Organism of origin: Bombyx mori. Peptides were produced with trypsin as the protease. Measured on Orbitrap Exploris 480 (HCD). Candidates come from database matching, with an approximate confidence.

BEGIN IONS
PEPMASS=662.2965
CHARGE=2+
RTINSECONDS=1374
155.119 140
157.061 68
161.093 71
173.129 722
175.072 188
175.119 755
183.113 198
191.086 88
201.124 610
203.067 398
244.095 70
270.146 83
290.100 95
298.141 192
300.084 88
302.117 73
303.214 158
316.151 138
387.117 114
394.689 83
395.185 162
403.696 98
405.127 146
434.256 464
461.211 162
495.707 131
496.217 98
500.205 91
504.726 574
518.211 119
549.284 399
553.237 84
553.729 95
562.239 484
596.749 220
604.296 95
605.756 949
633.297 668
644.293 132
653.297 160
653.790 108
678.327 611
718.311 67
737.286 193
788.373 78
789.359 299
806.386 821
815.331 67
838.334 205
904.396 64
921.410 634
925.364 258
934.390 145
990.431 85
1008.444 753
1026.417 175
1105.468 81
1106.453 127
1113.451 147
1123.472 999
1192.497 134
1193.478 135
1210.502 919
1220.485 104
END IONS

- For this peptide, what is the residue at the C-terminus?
  Arginine [R].

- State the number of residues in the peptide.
  11 residues in total.

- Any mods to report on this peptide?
  No reportable modification.

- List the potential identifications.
  1) LSDSDQEDMKR: confident

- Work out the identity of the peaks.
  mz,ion
1123.472,y9
605.756,y10++
1210.502,y10
806.386,y6
175.119,y1
1008.444,y8
173.129,a2
921.410,y7
678.327,y5
201.124,b2
504.726,y8++
562.239,y9++
434.256,y3
549.284,y4
203.067,internal-SD
789.359,y6-NH3
596.749,y10-H2O++
183.113,b2-H2O
298.141,b3-H2O
175.072,internal-SD-CO
395.185,y6-NH3++
461.211,y7++
653.297,p-H2O++
303.214,y2
405.127,internal-SDSD
316.151,b3
1193.478,y10-NH3
1192.497,y10-H2O
1106.453,y9-NH3
518.211,b5
653.790,p-NH3++
496.217,y8-NH3++
403.696,y6++
290.100,internal-SDS
553.729,y9-NH3++
500.205,b5-H2O
990.431,y8-H2O
553.237,y9-H2O++
394.689,y6-H2O++
1105.468,y9-H2O
788.373,y6-H2O
244.095,internal-DQ

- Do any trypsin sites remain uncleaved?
  1, on the C-terminal side of K10.